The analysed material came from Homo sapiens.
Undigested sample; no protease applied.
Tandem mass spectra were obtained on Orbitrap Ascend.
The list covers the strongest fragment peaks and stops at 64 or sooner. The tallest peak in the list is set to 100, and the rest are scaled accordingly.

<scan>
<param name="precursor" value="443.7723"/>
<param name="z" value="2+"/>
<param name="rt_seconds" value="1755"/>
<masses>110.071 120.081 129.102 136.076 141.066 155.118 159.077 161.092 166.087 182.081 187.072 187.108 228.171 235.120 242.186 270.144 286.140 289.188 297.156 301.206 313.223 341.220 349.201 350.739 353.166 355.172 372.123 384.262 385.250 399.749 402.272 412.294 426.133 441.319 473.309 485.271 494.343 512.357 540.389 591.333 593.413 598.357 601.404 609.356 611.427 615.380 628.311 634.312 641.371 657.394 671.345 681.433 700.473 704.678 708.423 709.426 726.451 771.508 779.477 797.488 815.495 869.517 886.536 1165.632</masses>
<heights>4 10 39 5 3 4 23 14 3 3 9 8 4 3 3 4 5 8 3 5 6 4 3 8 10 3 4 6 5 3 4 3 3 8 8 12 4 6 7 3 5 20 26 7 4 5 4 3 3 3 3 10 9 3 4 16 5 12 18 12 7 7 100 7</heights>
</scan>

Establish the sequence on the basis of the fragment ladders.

The precursor's neutral mass is 885.530 Da, given m/z 443.7723 and charge 2+.

y series read C-terminus first; origin at water plus a proton (19.018):
y2 161.092: +142.074 = perhaps A + A
y3 289.188: +128.096 = K
y4 402.272: +113.084 = L/I
y5 473.309: +71.037 = A
y6 601.404: +128.095 = K
y7 700.473: +99.069 = V
y8 771.508: +71.035 = A
Subtracting the last y ion from MH+: 115.03 = D

b ions: N-terminus first, starting mass one proton (1.007):
b? 187.072: +186.065 = possibly W, or A + D, or E + G
b? 286.140: +99.068 = V
b? 485.271: +199.131 = possibly A + K
b? 598.357: +113.086 = L/I
b? 726.451: +128.094 = K
b? 797.488: +71.037 = A
Step from the final b ion to the whole peptide (MH+ - H2O): 71.04 = A

Record: peptide DAVKALKAA, matched; mass 885.528 Da, calculated. The ladders do not distinguish L from I.

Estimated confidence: firm, 99%
Assigned peaks: 161.092 -> y2; 289.188 -> y3; 402.272 -> y4; 473.309 -> y5; 601.404 -> y6; 301.206 -> y6^2; 700.473 -> y7; 350.739 -> y7^2; 771.508 -> y8; 187.072 -> b2; 286.140 -> b3; 485.271 -> b5; 598.357 -> b6; 726.451 -> b7; 797.488 -> b8; 384.262 -> y4-H2O; 709.426 -> b7-NH3; 779.477 -> b8-H2O; 159.077 -> a2; 886.536 -> parent; 313.223 -> int. KAL; 412.294 -> int. VKAL; 441.319 -> int. KALK